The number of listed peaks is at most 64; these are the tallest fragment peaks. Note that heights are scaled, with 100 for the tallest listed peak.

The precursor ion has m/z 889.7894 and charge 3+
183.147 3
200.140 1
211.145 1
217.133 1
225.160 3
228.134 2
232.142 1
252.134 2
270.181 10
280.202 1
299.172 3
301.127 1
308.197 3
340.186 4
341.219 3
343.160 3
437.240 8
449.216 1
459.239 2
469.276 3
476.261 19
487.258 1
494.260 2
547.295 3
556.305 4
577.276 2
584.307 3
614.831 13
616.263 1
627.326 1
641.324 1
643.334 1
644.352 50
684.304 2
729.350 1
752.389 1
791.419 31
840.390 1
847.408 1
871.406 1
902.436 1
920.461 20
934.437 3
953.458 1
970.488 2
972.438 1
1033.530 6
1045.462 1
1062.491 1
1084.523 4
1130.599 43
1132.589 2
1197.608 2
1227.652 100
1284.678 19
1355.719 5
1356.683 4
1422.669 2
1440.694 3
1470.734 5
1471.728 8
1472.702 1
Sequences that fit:
1. GIVAQSSNGGVNIDAGPPIEFPAPFGR | almost certain, 99%
Formula: C119H183N33O37
Monoisotopic mass: 2666.3453 Da
Precursor error: +0.4 ppm
Matched intensity: 89%
Protein match: ATP citrate synthase (acl2, A0A8S8ZNP2)
Position in protein: 270-296
Taxon: Sordaria macrospora
Neutral mass: 2666.346 Da
Termini: one end was not made by the enzyme
Residues whose order the peaks leave open: G1-V3, N8-V11, P24-F25, G26-R27
Fragment matches: 183.147: int. PI-28, 200.140: int. NI-28, 211.145: int. PI, 228.134: int. NI, 232.142: y2, 252.134: int. GPP, 270.181: b3, 299.172: int. VAQ, 308.197: int. PPI, 340.186: int. PIE, 341.219: b4, 343.160: int. NID, 437.240: int. PPIE, 459.239: y4-17, 469.276: b5, 476.261: y4, 487.258: int. PIEF, 547.295: y5, 556.305: b6, 584.307: int. PPIEF, 627.326: y6-17, 643.334: b7, 644.352: y6, 791.419: y7, 902.436: y8-18, 920.461: y8, 953.458: b11-17, 970.488: b11, 1033.530: y9, 1084.523: b12, 1130.599: y10, 1197.608: b13, 1227.652: y11, 1284.678: y12, 1355.719: y13, 1422.669: b16-18, 1440.694: b16, 1470.734: y14, 1471.728: y14 M+1

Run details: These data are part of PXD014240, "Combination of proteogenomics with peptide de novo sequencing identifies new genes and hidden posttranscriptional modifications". The sample originates from Sordaria macrospora. Sample details: strain: R19027 (wild type); genotype: wild type; genome: PRJNA391581; material: mycelium; time: 7 days; medium: BMM liquid medium; method: trypsin digestion, pH 8. Proteins were subjected to digestion with trypsin.